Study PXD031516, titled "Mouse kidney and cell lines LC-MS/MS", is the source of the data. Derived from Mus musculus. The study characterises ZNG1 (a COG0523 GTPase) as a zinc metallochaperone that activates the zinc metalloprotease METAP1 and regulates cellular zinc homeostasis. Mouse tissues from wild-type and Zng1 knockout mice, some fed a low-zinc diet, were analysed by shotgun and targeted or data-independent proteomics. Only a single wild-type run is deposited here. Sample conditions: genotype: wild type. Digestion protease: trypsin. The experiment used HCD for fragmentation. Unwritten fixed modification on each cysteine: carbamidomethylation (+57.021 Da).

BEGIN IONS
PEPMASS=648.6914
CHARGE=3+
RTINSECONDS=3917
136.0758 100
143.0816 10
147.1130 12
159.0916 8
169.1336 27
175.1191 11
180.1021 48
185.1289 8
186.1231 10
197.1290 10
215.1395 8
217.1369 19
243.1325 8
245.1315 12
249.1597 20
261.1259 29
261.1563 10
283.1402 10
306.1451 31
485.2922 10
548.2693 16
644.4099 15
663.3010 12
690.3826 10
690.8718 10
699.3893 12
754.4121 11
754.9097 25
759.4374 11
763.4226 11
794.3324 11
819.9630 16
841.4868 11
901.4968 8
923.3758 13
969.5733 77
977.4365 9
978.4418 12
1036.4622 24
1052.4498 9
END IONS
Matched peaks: 136.0758 imm. Y; 143.0816 b2; 147.1130 y1; 186.1231 internal GK; 306.1451 b3; 485.2922 y8++; 644.4099 y5; 690.3826 y12-H2O++; 690.8718 y12-NH3++; 699.3893 y12++; 754.4121 y13-H2O++; 754.9097 y13-NH3++; 759.4374 y6; 763.4226 y13++; 819.9630 y14++; 901.4968 y15++; 969.5733 y8
Possible sequences:
  AAYLQENGKPLDEVLRK [0.99]
Modified residues: none
Elemental formula: C86H142N24O27
Error: +2.4 ppm
Bond coverage: 8 of 16
Protein: Annexin A1 (Anxa1, P10107)
Neutral mass: 1943.052 Da
Order not shown by the fragments: E6-K9, P10-L11, E13-R16
Further peaks fit a co-eluting peptide: LM(+15.99)IEMDGTENK, 2+, precursor 648.80. Ions: 261.1259 b2; 261.1563 y2; 548.2693 y5; 794.3324 y7; 923.3758 y8; 1036.4622 y9